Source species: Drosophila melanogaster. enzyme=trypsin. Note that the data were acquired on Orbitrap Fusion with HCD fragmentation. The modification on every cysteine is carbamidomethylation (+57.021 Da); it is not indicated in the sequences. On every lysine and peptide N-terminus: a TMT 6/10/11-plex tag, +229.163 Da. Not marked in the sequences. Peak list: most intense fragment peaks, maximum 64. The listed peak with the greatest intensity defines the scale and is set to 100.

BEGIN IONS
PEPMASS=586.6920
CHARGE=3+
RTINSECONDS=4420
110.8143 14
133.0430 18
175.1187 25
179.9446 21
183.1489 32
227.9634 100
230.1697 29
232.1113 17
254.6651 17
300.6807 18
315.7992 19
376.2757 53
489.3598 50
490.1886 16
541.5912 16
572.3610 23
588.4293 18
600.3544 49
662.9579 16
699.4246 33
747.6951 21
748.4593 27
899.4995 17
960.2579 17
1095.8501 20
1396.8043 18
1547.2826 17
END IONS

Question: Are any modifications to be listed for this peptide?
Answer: No modification to report.

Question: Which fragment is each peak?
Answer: 376.2757 [y1] | 489.3598 [y2] | 588.4293 [y3] | 748.4593 [y4] | 600.3544 [b3] | 699.4246 [b4] | 572.3610 [a3] | 133.0430 [immonium C(cam)] | 230.1697 [cleaved tag]

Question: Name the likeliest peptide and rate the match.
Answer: IQEVTPICVLK
How sure: 0.99

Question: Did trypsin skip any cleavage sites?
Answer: No site was missed.

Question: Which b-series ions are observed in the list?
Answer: b3 and b4.

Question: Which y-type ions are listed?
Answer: y1, y2, y3 and y4.

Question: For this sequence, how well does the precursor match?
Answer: Computed m/z 586.6915, giving +0.9 ppm error.